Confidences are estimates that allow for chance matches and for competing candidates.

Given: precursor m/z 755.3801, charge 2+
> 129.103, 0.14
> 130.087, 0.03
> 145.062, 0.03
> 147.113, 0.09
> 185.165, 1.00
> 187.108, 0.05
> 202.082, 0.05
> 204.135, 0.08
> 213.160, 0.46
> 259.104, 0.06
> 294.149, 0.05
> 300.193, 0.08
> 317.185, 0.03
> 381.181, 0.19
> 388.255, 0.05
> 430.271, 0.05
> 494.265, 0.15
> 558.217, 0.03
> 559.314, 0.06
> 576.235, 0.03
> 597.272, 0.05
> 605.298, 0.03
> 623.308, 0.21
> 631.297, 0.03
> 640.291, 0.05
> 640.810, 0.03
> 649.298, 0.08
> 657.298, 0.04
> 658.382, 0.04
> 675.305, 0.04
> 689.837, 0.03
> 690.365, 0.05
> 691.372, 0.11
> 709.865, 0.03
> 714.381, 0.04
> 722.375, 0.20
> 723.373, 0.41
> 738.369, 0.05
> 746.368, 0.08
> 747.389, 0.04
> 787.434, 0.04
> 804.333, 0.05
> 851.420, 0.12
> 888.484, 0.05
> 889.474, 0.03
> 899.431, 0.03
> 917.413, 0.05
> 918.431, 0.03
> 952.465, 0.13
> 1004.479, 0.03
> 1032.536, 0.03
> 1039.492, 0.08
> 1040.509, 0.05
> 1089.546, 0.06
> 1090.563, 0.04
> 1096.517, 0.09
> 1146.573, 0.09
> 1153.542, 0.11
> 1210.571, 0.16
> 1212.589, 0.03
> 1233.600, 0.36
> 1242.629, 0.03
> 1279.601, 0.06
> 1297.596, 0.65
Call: IVSGGGSTEVELSM(ox)K (secure)
Modifications: oxidation on M14
Calculated mass: 1508.7392 Da
Matched intensity: 74%
Observed mass: 1508.746 Da
Identified fragments:
> 129.103, 0.14 = y(1)-H2O
> 130.087, 0.03 = y(1)-NH3
> 145.062, 0.03 = int SG
> 147.113, 0.09 = y(1)
> 185.165, 1.00 = a(2)
> 187.108, 0.05 = int VS
> 202.082, 0.05 = int SGG
> 204.135, 0.08 = none
> 213.160, 0.46 = b(2)
> 259.104, 0.06 = int SGGG
> 294.149, 0.05 = y(2)
> 300.193, 0.08 = b(3)
> 317.185, 0.03 = y(3)-CH4SO
> 381.181, 0.19 = y(3)
> 388.255, 0.05 = none
> 430.271, 0.05 = none
> 494.265, 0.15 = y(4)
> 558.217, 0.03 = none
> 559.314, 0.06 = none
> 576.235, 0.03 = none
> 597.272, 0.05 = y(12)-NH3 2+
> 605.298, 0.03 = y(5)-H2O
> 623.308, 0.21 = y(5)
> 631.297, 0.03 = none
> 640.291, 0.05 = y(13)-H2O 2+
> 640.810, 0.03 = none
> 649.298, 0.08 = y(13) 2+
> 657.298, 0.04 = none
> 658.382, 0.04 = y(6)-CH4SO
> 675.305, 0.04 = none
> 689.837, 0.03 = y(14)-H2O 2+
> 690.365, 0.05 = none
> 691.372, 0.11 = none
> 709.865, 0.03 = none
> 714.381, 0.04 = none
> 722.375, 0.20 = y(6)
> 723.373, 0.41 = none
> 738.369, 0.05 = none
> 746.368, 0.08 = p-H2O 2+
> 747.389, 0.04 = none
> 787.434, 0.04 = none
> 804.333, 0.05 = none
> 851.420, 0.12 = y(7)
> 888.484, 0.05 = none
> 889.474, 0.03 = none
> 899.431, 0.03 = none
> 917.413, 0.05 = none
> 918.431, 0.03 = none
> 952.465, 0.13 = y(8)
> 1004.479, 0.03 = none
> 1032.536, 0.03 = none
> 1039.492, 0.08 = y(9)
> 1040.509, 0.05 = none
> 1089.546, 0.06 = y(11)-CH4SO
> 1090.563, 0.04 = none
> 1096.517, 0.09 = y(10)
> 1146.573, 0.09 = y(12)-CH4SO
> 1153.542, 0.11 = y(11)
> 1210.571, 0.16 = y(12)
> 1212.589, 0.03 = none
> 1233.600, 0.36 = y(13)-CH4SO
> 1242.629, 0.03 = none
> 1279.601, 0.06 = none
> 1297.596, 0.65 = y(13)

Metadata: The study's record names Nitratidesulfovibrio vulgaris str. Hildenborough and Methanococcus maripaludis S2. Recorded for this sample: treatment: monoculture; material: whole cells; medium: CCMA medium, anaerobic, 37 °C; time: stationary phase. Proteins were cut into peptides with trypsin. The fragmentation method was HCD, and the measurements were made on Orbitrap Exploris 480.